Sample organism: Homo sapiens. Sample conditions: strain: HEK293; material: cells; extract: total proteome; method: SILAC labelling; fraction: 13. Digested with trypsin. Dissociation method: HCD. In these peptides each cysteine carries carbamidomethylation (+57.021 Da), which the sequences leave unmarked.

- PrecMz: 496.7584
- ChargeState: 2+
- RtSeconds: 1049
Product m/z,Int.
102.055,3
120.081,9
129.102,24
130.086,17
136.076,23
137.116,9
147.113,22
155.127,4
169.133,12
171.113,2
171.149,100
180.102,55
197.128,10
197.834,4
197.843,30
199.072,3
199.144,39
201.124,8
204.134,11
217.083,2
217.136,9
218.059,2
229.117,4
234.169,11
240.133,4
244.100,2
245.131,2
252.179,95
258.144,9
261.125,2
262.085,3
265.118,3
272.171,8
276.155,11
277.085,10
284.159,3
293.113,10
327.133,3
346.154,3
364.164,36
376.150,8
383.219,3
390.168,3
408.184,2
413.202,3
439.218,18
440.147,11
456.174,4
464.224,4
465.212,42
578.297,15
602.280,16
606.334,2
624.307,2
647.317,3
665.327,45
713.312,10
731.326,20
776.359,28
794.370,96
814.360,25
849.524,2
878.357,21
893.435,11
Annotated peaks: y1+ +K = 147.113; y2+ +G = 204.134; y3+ +C = 364.164; y4+ +T = 465.212; y5+ +L = 578.297; y6+ +S = 665.327; y7+ +E = 794.370; y8+ +V = 893.435; b2+ +VV = 199.144; y1-H2O+ = 129.102; y1-NH3+ = 130.086; y3-H2O+ = 346.154; y6-H2O+ = 647.317; y7-H2O+ = 776.359; a2+ = 171.149; internal ES-H2O = 199.072; internal SL = 201.124; internal ES = 217.083; internal CG = 218.059; internal VE = 229.117; internal TC = 262.085; immonium E = 102.055
Possible identities:
1. VVESLTCGK, 0.99
PTMs: only the fixed ones | Calculated mass: 991.5008 Da | Source protein: Tudor domain-containing protein 7 (TDRD7, Q8NHU6) | Location: 594-602 | Observed mass: 991.502 Da